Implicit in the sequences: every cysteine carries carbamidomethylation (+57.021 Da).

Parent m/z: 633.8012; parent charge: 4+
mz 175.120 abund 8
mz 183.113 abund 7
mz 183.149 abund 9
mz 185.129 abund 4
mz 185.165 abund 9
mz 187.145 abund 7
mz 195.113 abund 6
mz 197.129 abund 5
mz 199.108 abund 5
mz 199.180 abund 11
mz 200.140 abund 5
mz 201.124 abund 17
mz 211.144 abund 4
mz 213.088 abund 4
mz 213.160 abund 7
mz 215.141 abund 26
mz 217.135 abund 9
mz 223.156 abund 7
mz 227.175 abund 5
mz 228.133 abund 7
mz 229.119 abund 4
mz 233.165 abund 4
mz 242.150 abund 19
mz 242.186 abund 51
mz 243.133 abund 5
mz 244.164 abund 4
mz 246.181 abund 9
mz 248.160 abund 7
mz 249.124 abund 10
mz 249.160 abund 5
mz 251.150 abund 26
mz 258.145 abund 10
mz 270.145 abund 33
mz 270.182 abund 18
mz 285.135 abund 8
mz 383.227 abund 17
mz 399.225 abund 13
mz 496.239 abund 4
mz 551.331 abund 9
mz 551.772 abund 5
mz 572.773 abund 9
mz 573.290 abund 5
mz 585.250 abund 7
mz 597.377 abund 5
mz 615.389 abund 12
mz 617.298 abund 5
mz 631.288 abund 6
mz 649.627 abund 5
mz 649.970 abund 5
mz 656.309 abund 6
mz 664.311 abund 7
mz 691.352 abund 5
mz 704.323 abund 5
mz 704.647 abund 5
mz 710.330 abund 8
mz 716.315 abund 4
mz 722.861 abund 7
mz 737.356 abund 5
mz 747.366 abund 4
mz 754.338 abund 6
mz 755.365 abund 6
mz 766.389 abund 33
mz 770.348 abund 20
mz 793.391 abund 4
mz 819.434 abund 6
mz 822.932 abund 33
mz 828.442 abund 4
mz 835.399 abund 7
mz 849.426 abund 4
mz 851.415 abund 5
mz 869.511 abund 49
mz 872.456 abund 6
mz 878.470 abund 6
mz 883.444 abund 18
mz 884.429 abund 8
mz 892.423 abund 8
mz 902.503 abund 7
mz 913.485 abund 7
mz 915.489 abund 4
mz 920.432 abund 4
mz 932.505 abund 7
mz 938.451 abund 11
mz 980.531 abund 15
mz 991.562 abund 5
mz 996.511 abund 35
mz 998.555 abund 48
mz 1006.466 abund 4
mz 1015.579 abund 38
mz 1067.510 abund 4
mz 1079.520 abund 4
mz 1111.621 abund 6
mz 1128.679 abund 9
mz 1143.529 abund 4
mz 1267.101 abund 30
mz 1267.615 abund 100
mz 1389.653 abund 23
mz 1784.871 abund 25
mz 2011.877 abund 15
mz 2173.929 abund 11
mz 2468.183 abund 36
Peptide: no peptide assigned

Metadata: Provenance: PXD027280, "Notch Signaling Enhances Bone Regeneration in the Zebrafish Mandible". The biological material was derived from Danio rerio. Experimental condition: material: regenerating mandible tissue. The protease used was trypsin. Instrument for these spectra: Q Exactive HF. Fragment m/z values are singly charged equivalents where a charge could be assigned, and as recorded otherwise.